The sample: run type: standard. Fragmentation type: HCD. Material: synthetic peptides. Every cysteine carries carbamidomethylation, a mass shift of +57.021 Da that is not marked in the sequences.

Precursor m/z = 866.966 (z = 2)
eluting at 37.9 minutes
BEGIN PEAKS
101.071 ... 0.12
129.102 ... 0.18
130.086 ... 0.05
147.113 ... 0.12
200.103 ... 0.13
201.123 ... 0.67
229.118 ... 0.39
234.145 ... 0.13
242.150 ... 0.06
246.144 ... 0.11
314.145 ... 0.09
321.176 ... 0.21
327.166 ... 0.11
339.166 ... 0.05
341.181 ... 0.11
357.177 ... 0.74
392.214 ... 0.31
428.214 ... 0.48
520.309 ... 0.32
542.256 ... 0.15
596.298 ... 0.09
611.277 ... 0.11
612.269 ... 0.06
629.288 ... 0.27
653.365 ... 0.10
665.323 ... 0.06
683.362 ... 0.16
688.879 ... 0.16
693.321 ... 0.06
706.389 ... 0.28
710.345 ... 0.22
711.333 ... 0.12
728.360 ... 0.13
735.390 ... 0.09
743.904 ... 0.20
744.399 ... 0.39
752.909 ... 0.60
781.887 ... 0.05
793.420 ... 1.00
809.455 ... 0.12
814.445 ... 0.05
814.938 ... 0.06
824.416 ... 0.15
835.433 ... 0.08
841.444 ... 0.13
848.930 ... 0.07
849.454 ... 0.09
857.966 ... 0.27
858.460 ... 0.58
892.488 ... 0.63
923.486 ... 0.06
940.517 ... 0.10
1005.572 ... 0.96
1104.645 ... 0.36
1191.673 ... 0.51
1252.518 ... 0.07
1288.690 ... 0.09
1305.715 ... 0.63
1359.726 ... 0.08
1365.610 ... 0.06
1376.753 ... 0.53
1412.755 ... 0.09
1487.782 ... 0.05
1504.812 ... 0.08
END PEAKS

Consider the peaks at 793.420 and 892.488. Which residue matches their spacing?
With a residue mass of 99.068, valine (V) matches the gap of 99.068.

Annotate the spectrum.
147.113 -> y1+; 234.145 -> y2+; 321.176 -> y3+; 392.214 -> y4+; 520.309 -> y5+; 706.389 -> y6+; 793.420 -> y7+; 892.488 -> y8+; 1005.572 -> y9+; 1104.645 -> y10+; 1191.673 -> y11+; 1305.715 -> y12+; 653.365 -> y12++; 1376.753 -> y13+; 688.879 -> y13++; 1504.812 -> y14+; 752.909 -> y14++; 809.455 -> y15++; 229.118 -> b2+; 357.177 -> b3+; 428.214 -> b4+; 542.256 -> b5+; 629.288 -> b6+; 728.360 -> b7+; 841.444 -> b8+; 940.517 -> b9+; 1412.755 -> b13+; 129.102 -> y1-H2O+; 130.086 -> y1-NH3+; 1288.690 -> y12-NH3+; 1359.726 -> y13-NH3+; 1487.782 -> y14-NH3+; 743.904 -> y14-H2O++; 744.399 -> y14-NH3++; 339.166 -> b3-H2O+; 611.277 -> b6-H2O+; 710.345 -> b7-H2O+; 711.333 -> b7-NH3+; 824.416 -> b8-NH3+; 923.486 -> b9-NH3+; 201.123 -> a2+; 857.966 -> precursor-H2O++; 858.460 -> precursor-NH3++; 200.103 -> int(QA); 242.150 -> int(IQ); 314.145 -> int(QAN); 101.071 -> imm(Q)

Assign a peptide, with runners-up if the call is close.
#1 DIQANSVLVSWKASSK (prob. 0.99)

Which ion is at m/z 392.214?
m/z 392.214, ion y4+, the last 4 residues (ASSK), charge 1+.

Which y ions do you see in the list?
y1, y2, y3, y4, y5, y6, y7, y8, y9, y10, y11, y12, y13, y14 and y15.

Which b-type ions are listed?
b2, b3, b4, b5, b6, b7, b8, b9 and b13.

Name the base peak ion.
The ion y7+ accounts for m/z 793.420: the last 7 residues (SWKASSK), charge 1+.